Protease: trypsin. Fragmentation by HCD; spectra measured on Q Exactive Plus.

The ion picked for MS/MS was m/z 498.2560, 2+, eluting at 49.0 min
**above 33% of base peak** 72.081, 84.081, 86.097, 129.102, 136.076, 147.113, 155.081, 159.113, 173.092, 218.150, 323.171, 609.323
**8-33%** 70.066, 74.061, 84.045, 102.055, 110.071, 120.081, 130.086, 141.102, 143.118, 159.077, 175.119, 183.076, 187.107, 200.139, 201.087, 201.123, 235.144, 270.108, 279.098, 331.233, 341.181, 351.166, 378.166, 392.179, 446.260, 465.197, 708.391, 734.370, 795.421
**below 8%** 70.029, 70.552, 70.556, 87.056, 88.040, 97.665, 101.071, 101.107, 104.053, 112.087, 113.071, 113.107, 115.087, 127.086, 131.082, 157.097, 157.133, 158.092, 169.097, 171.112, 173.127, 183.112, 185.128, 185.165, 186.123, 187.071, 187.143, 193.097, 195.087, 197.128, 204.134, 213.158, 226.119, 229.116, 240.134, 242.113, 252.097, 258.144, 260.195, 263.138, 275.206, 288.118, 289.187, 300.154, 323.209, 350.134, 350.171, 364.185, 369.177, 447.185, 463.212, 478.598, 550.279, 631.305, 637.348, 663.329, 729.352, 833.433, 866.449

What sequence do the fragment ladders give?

The neutral mass of the precursor (m/z 498.2560, 2+) is 994.497 Da.

The y ladder begins at 19.018 (water plus a proton) and is read from the C-terminus:
y1 147.113: +128.095 = K
y2 218.150: +71.037 = A
y3 331.233: +113.083 = L/I
y4 446.260: +115.027 = D
y5 609.323: +163.063 = Y
y6 708.391: +99.068 = V
y7 795.421: +87.030 = S
Between the last y ion and the whole peptide (MH+): 200.08 = tentatively A + E, order unknown

b-ion series, N-terminus onward, starting at 1.007 (a proton):
b2 201.087: +200.080 = tentatively A + E, order unknown
b3 288.118: +87.031 = S

That gives <200.080>SVYDLAK; these steps do not settle the rest. Mass does not tell L from I, so L stands for either.

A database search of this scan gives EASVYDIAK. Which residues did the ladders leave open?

200.080 Da is EA, whose residues add up to 200.080.
The whole peptide comes to 994.497 Da, against 994.497 measured.

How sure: 99%
Assigned peaks:
immonium V: 72.081
immonium L/I: 86.097
y5: 609.323
y1-H2O: 129.102
int. SV-CO: 159.113
immonium Y: 136.076
y1: 147.113
a2: 173.092
y2: 218.150
immonium K-NH3: 84.081
y4: 446.260
b2-H2O: 183.076
y3: 331.233
a1: 102.055
int. SV: 187.107
y1-NH3: 130.086
y7: 795.421
immonium E-H2O: 84.045
int. YDI: 392.179
y6: 708.391
b3-H2O: 270.108
int. YD: 279.098
b2: 201.087
int. VY-CO: 235.144
int. SVYD: 465.197
int. VYD: 378.166
int. AS: 159.077
y2-H2O: 200.139
y2-NH3: 201.123
b4-H2O: 369.177
immonium D: 88.040
int. DI: 229.116
int. VY: 263.138
int. IA-CO: 157.133
b3: 288.118
int. DIA: 300.154
int. SV-H2O: 169.097
int. AS-CO: 131.082
int. ASV: 258.144
int. IA: 185.128
immonium K: 101.107
int. SVY: 350.171
int. ASV-H2O: 240.134